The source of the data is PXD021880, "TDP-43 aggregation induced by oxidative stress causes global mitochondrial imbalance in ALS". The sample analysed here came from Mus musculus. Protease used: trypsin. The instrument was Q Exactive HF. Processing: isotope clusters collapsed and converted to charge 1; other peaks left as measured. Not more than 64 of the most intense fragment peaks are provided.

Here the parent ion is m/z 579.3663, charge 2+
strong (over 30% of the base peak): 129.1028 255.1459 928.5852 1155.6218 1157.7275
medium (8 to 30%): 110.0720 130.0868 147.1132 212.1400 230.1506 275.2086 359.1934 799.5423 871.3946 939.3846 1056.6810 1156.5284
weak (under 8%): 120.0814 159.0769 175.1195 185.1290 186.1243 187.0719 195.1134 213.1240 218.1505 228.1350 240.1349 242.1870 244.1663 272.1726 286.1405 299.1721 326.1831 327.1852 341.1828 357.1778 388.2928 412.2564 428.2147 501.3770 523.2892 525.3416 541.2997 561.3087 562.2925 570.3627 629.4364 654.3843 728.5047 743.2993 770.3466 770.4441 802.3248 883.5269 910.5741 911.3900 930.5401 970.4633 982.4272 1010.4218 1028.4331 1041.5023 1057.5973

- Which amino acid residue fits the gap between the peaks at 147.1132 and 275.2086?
  The peaks are 128.0954 apart, matching lysine (K) with residue mass 128.0950.

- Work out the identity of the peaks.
  y1 147.11; y2 275.21; y3 388.29; y4 501.38; y5 629.44; y6 728.50; y7 799.54; y8 928.59; y9 1056.68; b2 230.15; b3 359.19; b7 770.44; b8 883.53; y1-H2O 129.10; y1-NH3 130.09; y8-H2O 910.57; b2-H2O 212.14; b2-NH3 213.12; b3-H2O 341.18; precursor-H2O++ 570.36; precursor 1157.73; int. AVQ 299.17; int. AVQL 412.26; int. EAVQ 428.21

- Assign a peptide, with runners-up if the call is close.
  1. TKEAVQLLKK 99%

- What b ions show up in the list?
  b2, b3, b7 and b8.

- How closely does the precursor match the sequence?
  m/z (calc) = 579.3663; error = +0.1 ppm.